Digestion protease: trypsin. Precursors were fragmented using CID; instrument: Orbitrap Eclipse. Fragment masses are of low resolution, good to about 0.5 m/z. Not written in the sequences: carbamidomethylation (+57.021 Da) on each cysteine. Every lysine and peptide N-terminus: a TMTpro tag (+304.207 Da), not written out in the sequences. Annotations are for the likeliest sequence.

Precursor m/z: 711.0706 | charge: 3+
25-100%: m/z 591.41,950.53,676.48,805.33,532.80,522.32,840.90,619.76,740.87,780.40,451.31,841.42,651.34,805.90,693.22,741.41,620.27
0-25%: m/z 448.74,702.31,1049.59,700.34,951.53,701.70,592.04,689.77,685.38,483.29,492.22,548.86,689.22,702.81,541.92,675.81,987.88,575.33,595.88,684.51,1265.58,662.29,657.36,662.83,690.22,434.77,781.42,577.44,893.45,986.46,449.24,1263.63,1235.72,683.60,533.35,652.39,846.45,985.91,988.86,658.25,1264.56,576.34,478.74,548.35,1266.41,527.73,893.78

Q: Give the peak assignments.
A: 448.74: b6 2+; 449.24: b2; 451.31: y1; 483.29: b7-H2O 2+; 492.22: b7 2+; 522.32: y2; 532.80: b8-H2O 2+; 541.92: b8 2+; 575.33: y8 2+; 591.41: b9 2+; 619.76: b10 2+; 651.34: y3; 652.39: y3 isotope; 676.48: b11 2+; 700.34: b4; 740.87: b12 2+; 780.40: y4; 781.42: y4 isotope; 805.33: b13 2+; 840.90: b14 2+; 893.45: y5; 950.53: y6; 951.53: y6 isotope; 1049.59: y7; 1235.72: y9

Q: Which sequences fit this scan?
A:
1) SGNHPVSVVGIEEAK (0.99)

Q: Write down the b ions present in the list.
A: b2, b4, b6, b7, b8, b9, b10, b11, b12, b13 and b14.

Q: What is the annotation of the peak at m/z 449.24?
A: Ion: b2. m/z: 449.24. Corresponds to the first 2 residues (SG), charge 1+.

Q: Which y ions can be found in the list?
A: y1, y2, y3, y4, y5, y6, y7, y8 and y9.